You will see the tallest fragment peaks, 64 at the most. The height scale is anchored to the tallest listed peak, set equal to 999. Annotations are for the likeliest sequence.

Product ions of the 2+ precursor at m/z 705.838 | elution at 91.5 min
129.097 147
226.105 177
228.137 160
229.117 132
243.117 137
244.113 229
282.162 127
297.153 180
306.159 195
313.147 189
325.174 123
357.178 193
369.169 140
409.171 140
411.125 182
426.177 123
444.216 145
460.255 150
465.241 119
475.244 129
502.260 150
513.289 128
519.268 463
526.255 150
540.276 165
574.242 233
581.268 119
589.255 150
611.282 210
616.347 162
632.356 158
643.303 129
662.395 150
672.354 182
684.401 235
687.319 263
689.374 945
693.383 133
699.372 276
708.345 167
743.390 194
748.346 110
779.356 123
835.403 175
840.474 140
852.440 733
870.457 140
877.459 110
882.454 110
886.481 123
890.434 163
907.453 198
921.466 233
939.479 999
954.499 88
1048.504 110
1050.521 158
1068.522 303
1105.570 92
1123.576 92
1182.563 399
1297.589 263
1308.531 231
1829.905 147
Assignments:
306.16: y2 +MR
519.27: y4 +NV
632.36: y5 +I
689.37: y6 +G
852.44: y7 +Y
939.48: y8 +S
1068.52: y9 +E
1182.56: y10 +N
1297.59: y11 +D
229.12: b2 +LD
672.35: y6-NH3
835.40: y7-NH3
921.47: y8-H2O
1050.52: y9-H2O
526.26: y9-NH3++
Call: LDNESYGINVMR, high, 99%
Mods: none | Chemical formula: C59H95N17O21S | Theoretical neutral mass: 1409.6609 Da | Intensity explained: 42% | Bond coverage: 9 of 11 | Observed mass: 1409.661 Da | Order taken from the database: N9-V10, M11-R12

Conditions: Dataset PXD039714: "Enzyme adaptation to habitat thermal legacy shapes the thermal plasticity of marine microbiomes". Conditions of this sample: organism: marine sediment microbial community; material: marine sediment proteome. The peptides result from digestion with trypsin. MS used: TripleTOF 5600.